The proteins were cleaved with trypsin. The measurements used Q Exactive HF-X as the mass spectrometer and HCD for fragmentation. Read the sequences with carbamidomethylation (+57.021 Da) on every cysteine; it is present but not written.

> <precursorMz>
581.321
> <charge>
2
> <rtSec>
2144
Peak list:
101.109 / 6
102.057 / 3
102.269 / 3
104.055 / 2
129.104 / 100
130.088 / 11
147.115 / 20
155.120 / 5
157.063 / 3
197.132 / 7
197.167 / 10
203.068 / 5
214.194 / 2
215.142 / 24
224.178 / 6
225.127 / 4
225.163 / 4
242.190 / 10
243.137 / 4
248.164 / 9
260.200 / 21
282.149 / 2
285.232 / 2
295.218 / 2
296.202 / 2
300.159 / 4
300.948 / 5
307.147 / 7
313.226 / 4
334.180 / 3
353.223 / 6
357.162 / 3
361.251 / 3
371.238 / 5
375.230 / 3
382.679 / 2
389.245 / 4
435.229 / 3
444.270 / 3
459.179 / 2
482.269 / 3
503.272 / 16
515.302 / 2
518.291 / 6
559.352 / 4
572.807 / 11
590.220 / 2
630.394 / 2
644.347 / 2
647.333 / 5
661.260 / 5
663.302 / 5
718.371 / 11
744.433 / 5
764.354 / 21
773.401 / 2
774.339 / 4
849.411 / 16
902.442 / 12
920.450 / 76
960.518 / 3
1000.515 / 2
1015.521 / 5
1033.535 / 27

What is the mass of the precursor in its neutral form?
1160.627 Da = 2 × (m/z − 1.00728).

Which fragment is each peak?
147.12 y(1)
260.20 y(2)
389.25 y(3)
518.29 y(4)
647.33 y(5)
718.37 y(6)
849.41 y(7)
920.45 y(8)
1033.54 y(9)
242.19 b(2)
313.23 b(3)
444.27 b(4)
515.30 b(5)
644.35 b(6)
773.40 b(7)
902.44 b(8)
1015.52 b(9)
129.10 y(1)-H2O
130.09 y(1)-NH3
371.24 y(3)-H2O
224.18 b(2)-H2O
225.16 b(2)-NH3
295.22 b(3)-H2O
296.20 b(3)-NH3
101.11 a(1)
214.19 a(2)
285.23 a(3)
572.81 parent-NH3++
459.18 int. AEEE
102.06 Imm-E
104.06 Imm-M

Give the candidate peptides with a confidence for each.
KLAMAEEELK
Posterior probability: 99%
Likely also present: EIGVTCPVCK, charge 2, m/z 581.79; its peaks: b(2) 243.14, b(3) 300.16, y(2) 307.15, y(4) 503.27, y(5) 663.30, y(6) 764.35